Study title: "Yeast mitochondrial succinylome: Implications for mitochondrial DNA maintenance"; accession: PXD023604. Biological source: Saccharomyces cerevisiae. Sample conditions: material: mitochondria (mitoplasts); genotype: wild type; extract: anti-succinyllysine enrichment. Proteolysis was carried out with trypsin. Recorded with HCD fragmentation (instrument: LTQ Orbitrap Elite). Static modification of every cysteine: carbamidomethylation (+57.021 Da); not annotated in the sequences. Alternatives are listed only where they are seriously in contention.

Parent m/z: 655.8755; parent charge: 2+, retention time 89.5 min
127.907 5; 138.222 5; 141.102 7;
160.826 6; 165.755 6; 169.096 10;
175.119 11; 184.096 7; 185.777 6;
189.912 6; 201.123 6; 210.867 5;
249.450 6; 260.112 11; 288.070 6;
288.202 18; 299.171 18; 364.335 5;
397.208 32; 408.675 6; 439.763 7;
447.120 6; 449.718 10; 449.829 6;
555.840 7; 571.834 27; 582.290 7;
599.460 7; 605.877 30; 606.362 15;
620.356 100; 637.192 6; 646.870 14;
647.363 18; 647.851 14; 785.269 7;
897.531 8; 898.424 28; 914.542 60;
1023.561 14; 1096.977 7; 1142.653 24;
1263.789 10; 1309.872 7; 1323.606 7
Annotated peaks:
y1: 175.119
y2: 288.202
y8: 914.542
y9: 1142.653
y9^2: 571.834
y10^2: 620.356
b2: 169.096
b3: 397.208
b5: 582.290
a2: 141.102
parent-H2O^2: 646.870
parent-NH3^2: 647.363
Candidates:
1. APK[+100.0160]GQNTLILR (prob. 99%)
Modifications: succinylation on K3
Calculated mass: 1309.7354 Da
Precursor mass error: +0.8 ppm
Explained intensity: 52%
Bonds covered: 6 of 10
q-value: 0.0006
Protein match: Large ribosomal subunit protein eL18B (RPL18B, P0CX50)
Position in protein: 131-141
Species: Saccharomyces cerevisiae
Measured neutral mass: 1309.736 Da
Order taken from the database: G4-Q5, N6-I9